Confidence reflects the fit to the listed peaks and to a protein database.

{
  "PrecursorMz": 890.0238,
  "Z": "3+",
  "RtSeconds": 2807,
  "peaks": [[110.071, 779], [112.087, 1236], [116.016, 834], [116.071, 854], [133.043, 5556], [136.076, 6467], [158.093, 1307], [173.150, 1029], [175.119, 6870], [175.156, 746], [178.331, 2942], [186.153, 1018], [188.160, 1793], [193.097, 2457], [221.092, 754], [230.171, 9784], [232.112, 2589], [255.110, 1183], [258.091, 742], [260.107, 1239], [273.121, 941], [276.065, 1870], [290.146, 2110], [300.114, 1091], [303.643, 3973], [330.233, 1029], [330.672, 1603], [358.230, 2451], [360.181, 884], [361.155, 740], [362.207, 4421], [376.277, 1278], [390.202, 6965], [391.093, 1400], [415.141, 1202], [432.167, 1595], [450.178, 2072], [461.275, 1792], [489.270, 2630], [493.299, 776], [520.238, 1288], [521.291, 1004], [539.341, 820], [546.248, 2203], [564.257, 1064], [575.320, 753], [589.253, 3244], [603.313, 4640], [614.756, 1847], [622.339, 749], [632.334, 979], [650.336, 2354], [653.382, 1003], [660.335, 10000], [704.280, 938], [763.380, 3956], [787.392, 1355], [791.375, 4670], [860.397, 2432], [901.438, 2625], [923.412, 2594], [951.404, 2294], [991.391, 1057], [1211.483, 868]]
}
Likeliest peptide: (+229.16)-C(+57.02)VNGMC(+57.02)VC(+57.02)DDGYTGEDC(+57.02)RDR
ID confidence: 99%
Calculated monoisotopic mass: 2667.0443 Da; Precursor mass error: +2.0 ppm; Explained intensity: 71%; Cleavages seen: 11 of 19; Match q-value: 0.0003; Species: Homo sapiens; Neutral mass: 2667.050 Da; Stretches of unproven order: V7-D10, G11-E15, C17-R18
Matched peaks:
660.34  b4
230.17  tag ion
390.20  b1
175.12  y1
136.08  immonium Y
133.04  immonium C(cam)
791.38  b5
603.31  b3
362.21  a1
303.64  y4^2
763.38  a5
589.25  y4-NH3
489.27  b2
923.41  a6
232.11  int(C(+57.02)V-CO)
193.10  int(GY-CO)
951.40  b6
290.15  y2
276.07  int(C(+57.02)D)
614.76  y10^2
461.28  a2
432.17  int(DC(+57.02)R)
391.09  int(C(+57.02)DD)
158.09  y1-NH3
260.11  int(C(+57.02)V)
112.09  immonium R-NH3
991.39  y8-NH3
273.12  y2-NH3
704.28  y5-NH3
1211.48  y10-NH3
221.09  int(GY)
575.32  a3
361.16  y5^2

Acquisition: This one is from Homo sapiens. Experimental condition: material: lower extremity artery. Protein digestion was performed with trypsin. Acquisition: HCD on TripleTOF 5600.